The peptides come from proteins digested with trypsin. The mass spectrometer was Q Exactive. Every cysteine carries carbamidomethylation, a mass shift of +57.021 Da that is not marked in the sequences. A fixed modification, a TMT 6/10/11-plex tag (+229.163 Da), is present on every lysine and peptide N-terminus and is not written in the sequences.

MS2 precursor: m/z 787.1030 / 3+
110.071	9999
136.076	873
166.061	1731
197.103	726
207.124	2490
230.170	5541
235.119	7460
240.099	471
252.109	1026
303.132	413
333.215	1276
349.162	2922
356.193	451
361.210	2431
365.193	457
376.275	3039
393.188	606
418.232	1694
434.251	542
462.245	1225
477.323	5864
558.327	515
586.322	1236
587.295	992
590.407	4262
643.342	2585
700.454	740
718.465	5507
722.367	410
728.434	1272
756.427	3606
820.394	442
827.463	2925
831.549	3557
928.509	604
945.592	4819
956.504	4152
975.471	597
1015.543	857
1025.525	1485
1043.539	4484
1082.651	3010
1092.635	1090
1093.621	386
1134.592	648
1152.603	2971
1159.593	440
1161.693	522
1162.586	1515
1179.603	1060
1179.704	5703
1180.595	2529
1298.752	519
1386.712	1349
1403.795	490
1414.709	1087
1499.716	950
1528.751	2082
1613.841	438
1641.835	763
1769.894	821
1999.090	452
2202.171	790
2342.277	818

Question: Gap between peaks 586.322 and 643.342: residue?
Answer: The interval measures 57.020 and matches glycine (G), residue mass 57.021.

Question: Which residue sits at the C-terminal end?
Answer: Lysine, written K.

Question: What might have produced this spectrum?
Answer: MGPAGLAESHPHNIQITK
Match confidence: 0.99
Also possible: none close

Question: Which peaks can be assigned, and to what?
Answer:
imm H 110.071
int(HP-CO) 207.124
tag ion 230.170
int(HP) 235.119
int(HN) 252.109
a1 333.215
int(PHN) 349.162
int(NIQ) 356.193
b1 361.210
int(HNI) 365.193
y1 376.275
b2 418.232
int(PHNI) 462.245
y2 477.323
a4 558.327
b4 586.322
y3 590.407
b5 643.342
y4-H2O 700.454
y4 718.465
a6 728.434
b6 756.427
b7 827.463
y5 831.549
a8 928.509
y6 945.592
b8 956.504
a9 1015.543
b9-H2O 1025.525
b9 1043.539
y7 1082.651
a10 1152.603
y8-H2O 1161.693
b10-H2O 1162.586
y8 1179.704
b10 1180.595
y9-H2O 1298.752
a12 1386.712
y10 1403.795
b12 1414.709
b13 1528.751
a14 1613.841
b14 1641.835
b15 1769.894
y17 1999.090

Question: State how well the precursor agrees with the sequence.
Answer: Against the calculated m/z of 787.1034, the error is -0.5 ppm.